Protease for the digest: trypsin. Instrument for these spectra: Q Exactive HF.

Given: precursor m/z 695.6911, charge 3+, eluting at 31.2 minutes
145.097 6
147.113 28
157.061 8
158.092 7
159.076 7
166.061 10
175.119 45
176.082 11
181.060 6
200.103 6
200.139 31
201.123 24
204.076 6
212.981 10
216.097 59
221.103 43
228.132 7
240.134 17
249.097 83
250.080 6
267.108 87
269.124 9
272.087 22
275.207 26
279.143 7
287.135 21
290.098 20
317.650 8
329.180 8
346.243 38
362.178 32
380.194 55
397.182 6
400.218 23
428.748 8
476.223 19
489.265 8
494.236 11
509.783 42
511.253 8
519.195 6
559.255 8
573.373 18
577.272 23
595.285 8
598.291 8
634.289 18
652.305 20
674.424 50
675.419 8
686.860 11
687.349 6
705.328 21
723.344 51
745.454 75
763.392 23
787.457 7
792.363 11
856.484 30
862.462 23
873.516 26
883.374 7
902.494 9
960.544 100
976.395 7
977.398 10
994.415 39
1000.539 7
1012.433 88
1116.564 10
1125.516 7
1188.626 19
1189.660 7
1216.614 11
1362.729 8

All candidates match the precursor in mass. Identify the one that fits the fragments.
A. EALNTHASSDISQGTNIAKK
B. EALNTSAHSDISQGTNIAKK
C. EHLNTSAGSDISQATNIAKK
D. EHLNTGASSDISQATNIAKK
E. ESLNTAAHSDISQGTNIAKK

D, sequence EHLNTGASSDISQATNIAKK.

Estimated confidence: 99%
Ions assigned:
147.11	y(1)+
200.10	int. QA
200.14	int. AK
201.12	int. IS
216.10	int. NT
228.13	int. LN
249.10	b(2)-H2O+
267.11	b(2)+
269.12	int. SQA-H2O
272.09	int. SSD-H2O
275.21	y(2)+
287.14	int. SQA
290.10	int. SSD
317.65	b(6)-H2O++
329.18	int. LNT
346.24	y(3)+
362.18	b(7)++
380.19	b(3)+
397.18	b(8)-NH3++
400.22	int. ISQA
428.75	y(8)-NH3++
476.22	b(4)-H2O+
494.24	b(4)+
573.37	y(5)+
577.27	b(5)-H2O+
595.29	b(5)+
634.29	b(6)-H2O+
652.31	b(6)+
674.42	y(6)+
705.33	b(7)-H2O+
723.34	b(7)+
745.45	y(7)+
792.36	b(8)-H2O+
856.48	y(8)-NH3+
873.52	y(8)+
960.54	y(9)+
994.42	b(10)-H2O+
1012.43	b(10)+
1125.52	b(11)+
1362.73	y(13)+
Likely also present: SAVDRVSTIASER (2+), giving b(2)+ 159.08, y(1)+ 175.12, y(7)+ 763.39, y(8)+ 862.46, b(10)+ 1000.54, b(12)+ 1216.61